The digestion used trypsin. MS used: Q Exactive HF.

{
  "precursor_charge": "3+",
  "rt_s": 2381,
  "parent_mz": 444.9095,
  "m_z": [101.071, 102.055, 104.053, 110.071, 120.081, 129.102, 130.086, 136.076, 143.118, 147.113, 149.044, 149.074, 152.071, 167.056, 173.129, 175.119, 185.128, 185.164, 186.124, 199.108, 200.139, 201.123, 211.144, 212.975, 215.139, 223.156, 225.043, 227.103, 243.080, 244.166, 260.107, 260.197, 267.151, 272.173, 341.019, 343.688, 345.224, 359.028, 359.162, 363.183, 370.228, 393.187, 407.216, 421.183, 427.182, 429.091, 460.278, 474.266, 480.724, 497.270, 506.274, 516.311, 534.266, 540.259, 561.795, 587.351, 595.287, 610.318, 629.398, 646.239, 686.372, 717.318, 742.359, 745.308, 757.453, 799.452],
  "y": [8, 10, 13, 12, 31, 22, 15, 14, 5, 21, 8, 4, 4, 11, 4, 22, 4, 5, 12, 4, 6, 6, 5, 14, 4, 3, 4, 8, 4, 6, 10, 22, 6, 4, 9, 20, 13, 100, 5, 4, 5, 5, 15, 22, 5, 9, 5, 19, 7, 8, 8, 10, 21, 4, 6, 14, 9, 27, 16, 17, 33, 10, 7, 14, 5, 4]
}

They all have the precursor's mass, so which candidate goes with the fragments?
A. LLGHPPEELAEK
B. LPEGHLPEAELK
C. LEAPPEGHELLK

Choice B, LPEGHLPEAELK. Matched b and y ions: 3 for A, 11 for B and 4 for C.

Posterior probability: 99%
Peak annotations: 102.055 is imm(E), 110.071 is imm(H), 129.102 is y1-H2O, 130.086 is y1-NH3, 147.113 is y1, 211.144 is b2, 260.197 is y2, 343.688 is y6++, 407.216 is y11+++, 421.183 is int(PEGH), 427.182 is int(PEAE), 460.278 is y4, 497.270 is y9++, 506.274 is a5, 534.266 is b5, 561.795 is y10++, 610.318 is y11++, 686.372 is y6, 799.452 is y7